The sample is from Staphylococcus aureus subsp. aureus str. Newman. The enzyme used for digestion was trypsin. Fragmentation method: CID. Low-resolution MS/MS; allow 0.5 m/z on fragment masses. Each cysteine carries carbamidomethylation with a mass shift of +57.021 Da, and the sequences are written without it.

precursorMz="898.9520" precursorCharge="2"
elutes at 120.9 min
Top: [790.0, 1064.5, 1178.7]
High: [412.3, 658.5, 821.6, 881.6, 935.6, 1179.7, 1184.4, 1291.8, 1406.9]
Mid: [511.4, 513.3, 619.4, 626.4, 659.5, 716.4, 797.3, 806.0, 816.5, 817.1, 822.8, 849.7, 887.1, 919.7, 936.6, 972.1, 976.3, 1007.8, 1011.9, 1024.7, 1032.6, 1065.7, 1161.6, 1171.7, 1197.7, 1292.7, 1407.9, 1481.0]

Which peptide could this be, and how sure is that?
VSGFDLNENYFVSGLK[Label:13C(6)15N(2)], 99%

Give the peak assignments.
- y10, 1178.7
- y9, 1064.5
- y8, 935.6
- y11, 1291.8
- y6, 658.5
- y10 isotope, 1179.7
- y7, 821.6
- y12, 1406.9
- y4, 412.3
- y14 2+, 806.0
- y9 isotope, 1065.7
- y15 2+, 849.7
- y11 isotope, 1292.7
- y5, 511.4
- y12 isotope, 1407.9
- y8 isotope, 936.6
- b6, 619.4
- y10-NH3, 1161.6
- y6 isotope, 659.5
- b7-NH3, 716.4

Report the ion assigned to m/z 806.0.
The peak at m/z 806.0 is y14 2+: the last 14 residues (GFDLNENYFVSGLK), charge 2+.

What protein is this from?
Phosphoribosylamine--glycine ligase (purD, P65895), residues 344 to 359.